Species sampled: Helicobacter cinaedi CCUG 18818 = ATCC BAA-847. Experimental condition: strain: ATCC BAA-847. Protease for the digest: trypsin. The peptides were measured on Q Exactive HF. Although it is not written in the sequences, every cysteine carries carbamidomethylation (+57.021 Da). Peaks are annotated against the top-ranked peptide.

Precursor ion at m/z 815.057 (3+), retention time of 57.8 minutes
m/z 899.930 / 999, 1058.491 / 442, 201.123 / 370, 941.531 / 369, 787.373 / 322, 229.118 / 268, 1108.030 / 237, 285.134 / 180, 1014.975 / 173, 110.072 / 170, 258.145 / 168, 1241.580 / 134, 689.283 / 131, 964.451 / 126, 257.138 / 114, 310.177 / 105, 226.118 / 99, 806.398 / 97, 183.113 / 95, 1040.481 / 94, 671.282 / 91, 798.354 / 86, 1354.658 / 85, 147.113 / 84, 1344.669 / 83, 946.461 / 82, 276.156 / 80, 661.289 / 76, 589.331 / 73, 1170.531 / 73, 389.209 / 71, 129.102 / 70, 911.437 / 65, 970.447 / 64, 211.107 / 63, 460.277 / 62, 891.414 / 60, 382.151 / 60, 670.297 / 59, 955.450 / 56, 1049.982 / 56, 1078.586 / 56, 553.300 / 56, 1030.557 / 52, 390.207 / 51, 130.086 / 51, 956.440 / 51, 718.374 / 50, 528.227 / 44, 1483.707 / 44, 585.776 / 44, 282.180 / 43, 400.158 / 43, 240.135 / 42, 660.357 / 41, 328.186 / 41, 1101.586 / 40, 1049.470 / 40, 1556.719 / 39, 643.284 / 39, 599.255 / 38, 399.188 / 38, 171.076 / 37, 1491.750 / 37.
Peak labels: 390.207 [y3 +QSR] | 946.461 [y8] | 787.373 [y13^2] | 899.930 [y15^2 +PQ] | 964.451 [y16^2 +E] | 1014.975 [y17^2 +T] | 1058.491 [y18^2 +S] | 1108.030 [y19^2 +V] | 229.118 [b2 +EV] | 328.186 [b3 +V] | 1556.719 [y13-NH3] | 891.414 [y15-NH3^2] | 955.450 [y16-H2O^2] | 1049.982 [y18-NH3^2] | 211.107 [b2-H2O] | 310.177 [b3-H2O] | 201.123 [a2] | 226.118 [internal PQ]
Proposed sequence: EVVSTEPQPQMRDEQGLEQSR
Probability: 90%
Elemental formula: C99H163N31O39S
Share of listed intensity explained: 50%
Cleavages seen: 8 of 20
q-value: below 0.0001
Further peaks fit a co-eluting peptide: HFDQAAQIESLNQK (2+), giving 147.113 [y1] | 285.134 [b2] | 589.331 [y5] | 599.255 [b5] | 670.297 [b6] | 718.374 [y6] | 798.354 [b7] | 911.437 [b8] | 1030.557 [y9] | 1040.481 [b9] | 1101.586 [y10] | 1344.669 [y12] | 1491.750 [y13]